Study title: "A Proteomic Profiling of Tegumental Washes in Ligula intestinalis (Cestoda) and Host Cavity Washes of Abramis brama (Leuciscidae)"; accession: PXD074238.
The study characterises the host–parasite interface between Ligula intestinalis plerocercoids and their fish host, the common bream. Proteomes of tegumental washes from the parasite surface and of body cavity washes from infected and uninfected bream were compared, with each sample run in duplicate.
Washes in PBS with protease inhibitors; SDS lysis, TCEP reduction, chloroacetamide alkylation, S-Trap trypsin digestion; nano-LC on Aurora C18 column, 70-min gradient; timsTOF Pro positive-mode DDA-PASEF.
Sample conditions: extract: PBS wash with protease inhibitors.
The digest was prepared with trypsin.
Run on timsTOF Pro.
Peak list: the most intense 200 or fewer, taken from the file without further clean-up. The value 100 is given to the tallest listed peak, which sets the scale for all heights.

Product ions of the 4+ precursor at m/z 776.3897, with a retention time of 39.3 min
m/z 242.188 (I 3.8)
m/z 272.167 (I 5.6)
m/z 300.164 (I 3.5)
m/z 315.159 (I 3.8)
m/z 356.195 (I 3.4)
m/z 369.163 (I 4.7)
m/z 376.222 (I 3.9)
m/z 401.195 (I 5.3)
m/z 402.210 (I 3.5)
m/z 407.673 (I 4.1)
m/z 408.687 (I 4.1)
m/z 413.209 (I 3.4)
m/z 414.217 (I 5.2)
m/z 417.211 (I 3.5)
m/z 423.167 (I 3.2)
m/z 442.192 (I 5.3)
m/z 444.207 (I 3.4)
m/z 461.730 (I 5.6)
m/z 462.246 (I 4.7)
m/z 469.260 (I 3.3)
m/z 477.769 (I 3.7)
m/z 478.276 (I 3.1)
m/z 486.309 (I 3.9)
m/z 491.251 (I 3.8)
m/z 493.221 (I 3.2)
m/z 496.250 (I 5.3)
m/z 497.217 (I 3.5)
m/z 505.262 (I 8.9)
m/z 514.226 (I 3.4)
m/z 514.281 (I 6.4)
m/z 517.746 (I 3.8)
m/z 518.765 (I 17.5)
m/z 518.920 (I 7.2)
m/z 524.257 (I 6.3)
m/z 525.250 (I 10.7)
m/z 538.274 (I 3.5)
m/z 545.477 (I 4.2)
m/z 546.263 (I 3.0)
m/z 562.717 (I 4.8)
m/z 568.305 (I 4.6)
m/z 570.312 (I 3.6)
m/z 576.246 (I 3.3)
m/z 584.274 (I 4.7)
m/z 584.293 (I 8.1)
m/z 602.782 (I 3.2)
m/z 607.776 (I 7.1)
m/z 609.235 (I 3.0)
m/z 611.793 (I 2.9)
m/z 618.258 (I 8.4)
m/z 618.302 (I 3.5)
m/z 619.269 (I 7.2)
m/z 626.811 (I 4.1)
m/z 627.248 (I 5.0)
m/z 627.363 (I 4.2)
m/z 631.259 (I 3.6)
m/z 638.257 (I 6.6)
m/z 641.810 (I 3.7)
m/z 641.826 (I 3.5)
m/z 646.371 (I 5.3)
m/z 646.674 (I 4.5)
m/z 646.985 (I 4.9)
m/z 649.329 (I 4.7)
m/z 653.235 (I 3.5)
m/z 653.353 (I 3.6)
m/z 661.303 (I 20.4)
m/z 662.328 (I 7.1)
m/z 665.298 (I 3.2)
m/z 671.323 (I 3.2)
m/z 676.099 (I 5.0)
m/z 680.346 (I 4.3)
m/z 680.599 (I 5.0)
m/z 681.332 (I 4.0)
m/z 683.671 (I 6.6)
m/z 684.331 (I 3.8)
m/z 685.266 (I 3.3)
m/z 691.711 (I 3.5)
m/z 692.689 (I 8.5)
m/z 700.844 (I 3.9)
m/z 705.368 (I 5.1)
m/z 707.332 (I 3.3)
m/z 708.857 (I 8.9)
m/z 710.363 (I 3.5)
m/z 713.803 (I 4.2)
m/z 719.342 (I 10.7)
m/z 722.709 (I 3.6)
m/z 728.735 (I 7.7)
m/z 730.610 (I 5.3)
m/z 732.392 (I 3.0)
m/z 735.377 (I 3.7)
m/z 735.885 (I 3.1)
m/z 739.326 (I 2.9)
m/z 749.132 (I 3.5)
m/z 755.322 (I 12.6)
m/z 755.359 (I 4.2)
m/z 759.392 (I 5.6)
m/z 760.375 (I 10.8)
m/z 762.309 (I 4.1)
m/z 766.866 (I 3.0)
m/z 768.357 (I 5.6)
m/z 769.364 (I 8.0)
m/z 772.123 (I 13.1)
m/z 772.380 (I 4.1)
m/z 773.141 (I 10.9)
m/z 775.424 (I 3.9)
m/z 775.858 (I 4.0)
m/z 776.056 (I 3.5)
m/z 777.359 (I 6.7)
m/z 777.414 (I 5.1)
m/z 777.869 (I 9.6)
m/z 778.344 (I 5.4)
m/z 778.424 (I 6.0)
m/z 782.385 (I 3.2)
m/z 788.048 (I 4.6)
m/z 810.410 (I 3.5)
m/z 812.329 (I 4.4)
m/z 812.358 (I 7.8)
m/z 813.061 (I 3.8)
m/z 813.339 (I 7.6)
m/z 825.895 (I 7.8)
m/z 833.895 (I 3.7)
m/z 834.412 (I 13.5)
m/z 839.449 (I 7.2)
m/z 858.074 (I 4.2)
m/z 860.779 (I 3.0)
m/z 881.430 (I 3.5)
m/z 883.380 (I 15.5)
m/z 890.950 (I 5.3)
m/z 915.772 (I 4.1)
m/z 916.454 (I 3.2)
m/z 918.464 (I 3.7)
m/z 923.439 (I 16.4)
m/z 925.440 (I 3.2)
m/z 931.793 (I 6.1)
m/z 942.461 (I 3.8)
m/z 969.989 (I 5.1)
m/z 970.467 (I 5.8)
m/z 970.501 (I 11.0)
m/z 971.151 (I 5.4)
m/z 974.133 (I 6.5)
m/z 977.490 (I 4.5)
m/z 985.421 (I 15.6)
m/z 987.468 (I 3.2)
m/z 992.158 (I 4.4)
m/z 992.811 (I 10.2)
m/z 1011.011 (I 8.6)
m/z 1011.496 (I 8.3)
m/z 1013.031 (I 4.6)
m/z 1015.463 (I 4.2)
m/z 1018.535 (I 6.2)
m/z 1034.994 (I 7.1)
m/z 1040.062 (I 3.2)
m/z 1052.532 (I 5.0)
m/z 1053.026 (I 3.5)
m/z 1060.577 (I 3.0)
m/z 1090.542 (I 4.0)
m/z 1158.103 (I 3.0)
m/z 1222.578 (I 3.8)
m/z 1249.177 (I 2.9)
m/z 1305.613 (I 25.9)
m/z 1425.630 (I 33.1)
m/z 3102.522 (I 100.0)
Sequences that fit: {"ALSDHHVYLEGTLLKPNMVTAGHSC(cam)SHK": "99%"}
Elemental formula: C134H212N40O41S2
Precursor error: +3.9 ppm
Bonds covered: 15 of 27
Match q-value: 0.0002
Precursor neutral mass: 3101.530 Da
Order not fixed by the main ion series: A1-H5, L14-K15, P16-N17, M18-T20, S24-K28
Peak labels:
ion	m/z
y6-H2O++	369.163
internal VYL	376.222
y8++	442.192
a5	496.250
internal VYLE	505.262
b9++	518.765
b5	524.257
b11-H2O++	602.782
y11++	607.776
b11++	611.793
y5	618.258
y18+++	646.674
b6	661.303
b12++	662.328
y6	755.322
b7	760.375
y14-H2O++	768.357
prec-NH3++++	772.123
prec-NH3++++ M+1	772.380
y7	812.358
y15++	833.895
b15++	839.449
y16-H2O++	881.430
y8	883.380
b8	923.439
y20++	1090.542
b11	1222.578
b12-H2O	1305.613
y13	1425.630
prec	3102.522